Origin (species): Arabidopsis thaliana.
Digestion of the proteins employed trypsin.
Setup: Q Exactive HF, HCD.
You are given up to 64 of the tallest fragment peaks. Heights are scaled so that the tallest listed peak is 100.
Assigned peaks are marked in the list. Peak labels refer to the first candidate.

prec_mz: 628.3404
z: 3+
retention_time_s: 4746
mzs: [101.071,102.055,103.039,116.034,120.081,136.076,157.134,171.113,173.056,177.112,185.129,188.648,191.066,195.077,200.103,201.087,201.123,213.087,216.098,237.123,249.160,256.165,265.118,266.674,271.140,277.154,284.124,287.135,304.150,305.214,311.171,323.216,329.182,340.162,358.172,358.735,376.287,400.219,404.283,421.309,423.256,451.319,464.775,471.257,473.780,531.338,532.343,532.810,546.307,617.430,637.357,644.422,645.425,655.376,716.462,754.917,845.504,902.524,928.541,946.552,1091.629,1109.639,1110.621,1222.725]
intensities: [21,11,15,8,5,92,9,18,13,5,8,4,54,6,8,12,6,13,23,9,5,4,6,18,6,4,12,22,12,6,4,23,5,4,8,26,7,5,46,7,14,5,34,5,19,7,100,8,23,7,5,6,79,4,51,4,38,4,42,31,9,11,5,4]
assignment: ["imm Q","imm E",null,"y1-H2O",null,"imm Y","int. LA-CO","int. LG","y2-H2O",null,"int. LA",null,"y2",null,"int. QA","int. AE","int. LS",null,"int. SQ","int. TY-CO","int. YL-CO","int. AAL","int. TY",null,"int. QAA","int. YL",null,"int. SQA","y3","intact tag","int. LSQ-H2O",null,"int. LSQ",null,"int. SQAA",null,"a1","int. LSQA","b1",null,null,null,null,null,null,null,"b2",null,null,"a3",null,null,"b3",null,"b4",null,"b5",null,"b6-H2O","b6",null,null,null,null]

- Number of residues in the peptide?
  Length: 15 residues.

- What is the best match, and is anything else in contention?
  (tmtpro)-VQLAETYLSQAALGD (prob. 0.99)

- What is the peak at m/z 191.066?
  m/z 191.066 = y2; the last 2 residues (GD), charge 1+.

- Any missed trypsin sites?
  The peptide contains none.

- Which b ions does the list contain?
  b1, b2, b3, b4, b5 and b6.